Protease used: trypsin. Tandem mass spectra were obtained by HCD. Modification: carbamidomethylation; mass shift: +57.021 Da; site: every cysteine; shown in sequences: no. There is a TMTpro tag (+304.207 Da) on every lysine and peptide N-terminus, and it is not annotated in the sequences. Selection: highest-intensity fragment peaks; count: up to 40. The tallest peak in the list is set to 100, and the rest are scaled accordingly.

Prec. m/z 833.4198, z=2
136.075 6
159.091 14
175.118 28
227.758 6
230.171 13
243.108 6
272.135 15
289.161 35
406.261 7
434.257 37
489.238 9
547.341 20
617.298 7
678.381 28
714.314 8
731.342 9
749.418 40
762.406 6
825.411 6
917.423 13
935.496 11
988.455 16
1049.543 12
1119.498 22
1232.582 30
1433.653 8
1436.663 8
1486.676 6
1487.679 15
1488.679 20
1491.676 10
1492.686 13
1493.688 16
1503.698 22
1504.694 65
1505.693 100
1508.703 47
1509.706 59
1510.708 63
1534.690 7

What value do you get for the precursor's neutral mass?
Computed: 1664.825 Da. Method: (m/z − 1.00728) × 2.

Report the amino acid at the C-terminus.
Arginine (R)

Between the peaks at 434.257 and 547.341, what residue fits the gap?
The separation is 113.084, consistent with leucine or isoleucine (L/I) at residue mass 113.084.

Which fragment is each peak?
175.12 -> y1; 289.16 -> y2; 489.24 -> y4; 617.30 -> y5; 731.34 -> y6; 917.42 -> y7; 988.46 -> y8; 1119.50 -> y9; 1232.58 -> y10; 434.26 -> b1; 547.34 -> b2; 678.38 -> b3; 749.42 -> b4; 935.50 -> b5; 1049.54 -> b6; 272.14 -> y2-17; 714.31 -> y6-17; 406.26 -> a1; 243.11 -> internal NQ; 159.09 -> Imm-W

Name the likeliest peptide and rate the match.
ELMAWNQAENR 0.99

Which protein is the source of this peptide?
Small ribosomal subunit protein mS26 (MRPS26, Q9BYN8), residues 104 to 114.

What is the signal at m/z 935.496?
The ion at m/z 935.496 is b5, corresponding to the first 5 residues (ELMAW), charge 1+.